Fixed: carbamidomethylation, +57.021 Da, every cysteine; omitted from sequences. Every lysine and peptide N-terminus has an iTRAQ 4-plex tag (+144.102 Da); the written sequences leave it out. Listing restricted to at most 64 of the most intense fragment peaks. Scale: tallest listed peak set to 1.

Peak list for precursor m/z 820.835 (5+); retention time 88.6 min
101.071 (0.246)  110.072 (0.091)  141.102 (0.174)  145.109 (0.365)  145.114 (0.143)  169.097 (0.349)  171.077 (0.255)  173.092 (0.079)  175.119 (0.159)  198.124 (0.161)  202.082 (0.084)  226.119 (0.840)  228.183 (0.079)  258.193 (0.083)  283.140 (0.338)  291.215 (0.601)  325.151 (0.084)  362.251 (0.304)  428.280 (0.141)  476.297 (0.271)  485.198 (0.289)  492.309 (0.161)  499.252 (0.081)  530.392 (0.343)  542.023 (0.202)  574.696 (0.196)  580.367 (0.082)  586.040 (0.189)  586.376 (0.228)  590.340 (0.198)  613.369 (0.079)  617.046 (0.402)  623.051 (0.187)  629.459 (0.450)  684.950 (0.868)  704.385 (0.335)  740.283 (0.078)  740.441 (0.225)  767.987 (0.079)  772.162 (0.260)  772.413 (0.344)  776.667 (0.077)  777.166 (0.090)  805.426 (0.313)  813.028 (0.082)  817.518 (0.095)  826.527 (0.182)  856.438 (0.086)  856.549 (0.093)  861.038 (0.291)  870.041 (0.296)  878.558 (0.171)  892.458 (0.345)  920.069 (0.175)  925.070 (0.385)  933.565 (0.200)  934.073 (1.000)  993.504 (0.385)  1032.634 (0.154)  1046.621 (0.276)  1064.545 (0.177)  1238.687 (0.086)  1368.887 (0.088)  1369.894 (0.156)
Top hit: IKVPEQIKPSVSQPQPANSDNGTSTATSTNNNAK
Match confidence: 0.90
Mods: only the fixed ones
Share of listed intensity explained: 73%
Order not shown by the fragments: P4-E5, I7-K8, P9-V11, P14-Q15, P16-T25
Assigned peaks: imm Q (101.071), int. PA-28 (141.102), intact tag (145.109), int. PA (169.097), int. TA (173.092), int. QP-28 (198.124), int. NS (202.082), int. QP (226.119), b1 (258.193), int. PAN (283.140), y1 (291.215), y2 (362.251), b5^2 (428.280), y3 (476.297), int. PANSD (485.198), b6^2 (492.309), int. PSVSQ (499.252), b2 (530.392), b12^3 (580.367), y4 (590.340), b13^3 (623.051), b3 (629.459), b8^2 (684.950), y5 (704.385), int. PEQIK (740.441), b10-18^2 (767.987), y6 (805.426), b11-18^2 (817.518), b11^2 (826.527), b12-18^2 (861.038), b12^2 (870.041), y7 (892.458), b13-18^2 (925.070), b13^2 (934.073), y8 (993.504), b15^2 (1046.621), y9 (1064.545), b8 (1368.887)

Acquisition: Sample from Mus musculus. Sample details: material: primary astrocytes; extract: singly phosphorylated peptides; fraction: 2. Proteins were subjected to digestion with trypsin. MS used: Q Exactive.